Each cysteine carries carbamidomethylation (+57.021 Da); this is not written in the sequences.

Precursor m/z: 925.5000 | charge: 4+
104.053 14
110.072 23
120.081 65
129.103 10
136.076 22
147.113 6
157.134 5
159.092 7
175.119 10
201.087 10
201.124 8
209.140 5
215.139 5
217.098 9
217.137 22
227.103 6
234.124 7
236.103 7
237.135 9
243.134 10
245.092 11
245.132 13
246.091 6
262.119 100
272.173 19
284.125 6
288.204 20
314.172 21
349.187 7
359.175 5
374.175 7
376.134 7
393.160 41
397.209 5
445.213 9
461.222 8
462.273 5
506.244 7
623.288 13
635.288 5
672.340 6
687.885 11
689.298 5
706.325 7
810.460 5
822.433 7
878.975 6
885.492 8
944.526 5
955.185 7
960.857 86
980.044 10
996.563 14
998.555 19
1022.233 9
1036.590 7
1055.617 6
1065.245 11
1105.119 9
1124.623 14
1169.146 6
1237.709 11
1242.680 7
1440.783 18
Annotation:
104.05	immonium M
110.07	immonium H
120.08	immonium F
175.12	y1
201.09	internal EA
201.12	internal SL
215.14	internal LE-CO
217.14	internal ML-CO
227.10	internal PE
234.12	a2
243.13	internal LE
245.09	b2-NH3
245.13	internal ML
246.09	internal NM
262.12	b2
272.17	y2
284.13	internal PEG
314.17	internal LEA
359.18	internal NML
374.18	internal MLE
376.13	b3-NH3
393.16	b3
397.21	internal LPEG
445.21	internal MLEA
506.24	b4
635.29	b5
672.34	internal PEGLFQ
687.89	y12²⁺
689.30	b6-NH3
706.33	b6
885.49	y24³⁺
944.53	y17²⁺
960.86	y26³⁺
980.04	y18²⁺
996.56	y9
998.56	y27³⁺
1022.23	y28³⁺
1036.59	y19²⁺
1065.25	y29³⁺
1105.12	y20²⁺
1124.62	y10
1169.15	y21²⁺
1237.71	y11
1242.68	y22²⁺
1440.78	y26²⁺
Candidate: FNMLEALPEGLFQHLAALESLHLQGNQLQALPR
Confidence: 0.90
Theoretical neutral mass: 3697.9403 Da
Precursor error: +8.3 ppm
Organism: Homo sapiens
Measured neutral mass: 3697.971 Da

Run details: This one is from Homo sapiens. Sample conditions: material: blood plasma. Fragmentation was carried out by HCD.